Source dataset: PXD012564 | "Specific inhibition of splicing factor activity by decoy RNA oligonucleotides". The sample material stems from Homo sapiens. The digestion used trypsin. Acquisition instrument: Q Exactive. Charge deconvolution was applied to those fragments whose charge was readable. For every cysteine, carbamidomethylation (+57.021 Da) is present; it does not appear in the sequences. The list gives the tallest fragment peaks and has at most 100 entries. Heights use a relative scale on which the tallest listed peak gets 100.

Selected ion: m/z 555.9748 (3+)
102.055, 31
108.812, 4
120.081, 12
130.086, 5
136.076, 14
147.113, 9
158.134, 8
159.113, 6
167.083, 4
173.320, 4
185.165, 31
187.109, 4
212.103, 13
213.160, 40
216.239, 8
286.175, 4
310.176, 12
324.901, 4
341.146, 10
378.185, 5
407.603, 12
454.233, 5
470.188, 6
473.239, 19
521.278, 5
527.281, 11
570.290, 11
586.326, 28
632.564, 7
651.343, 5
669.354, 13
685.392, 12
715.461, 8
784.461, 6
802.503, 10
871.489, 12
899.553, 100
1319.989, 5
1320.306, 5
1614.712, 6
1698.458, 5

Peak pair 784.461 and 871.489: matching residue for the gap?
The residue mass of serine (S) is 87.032, which matches the gap of 87.028.

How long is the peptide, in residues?
It has 14 residues.

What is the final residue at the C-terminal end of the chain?
The residue is lysine (K).

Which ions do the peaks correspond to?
[(147.113, "y1+"), (310.176, "y2+"), (473.239, "y3+"), (586.326, "y4+"), (685.392, "y5+"), (784.461, "y6+"), (871.489, "y7+"), (213.160, "b2+"), (130.086, "y1-NH3+"), (185.165, "a2+"), (286.175, "internal SVV"), (341.146, "internal PNE"), (454.233, "internal IPNE"), (470.188, "internal PNEE"), (102.055, "Imm-E"), (136.076, "Imm-Y")]

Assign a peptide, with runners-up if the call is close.
IVIPNEESVVIYYK 99%

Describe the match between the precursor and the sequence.
From the calculated m/z, 555.9748, an error of 0.0 ppm follows.

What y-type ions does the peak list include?
y1, y2, y3, y4, y5, y6 and y7.

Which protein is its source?
Exosome RNA helicase MTR4 (MTREX, P42285), residues 615 to 628.

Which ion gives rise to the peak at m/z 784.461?
At m/z 784.461 the ion is y6+, which denotes the last 6 residues (VVIYYK), charge 1+.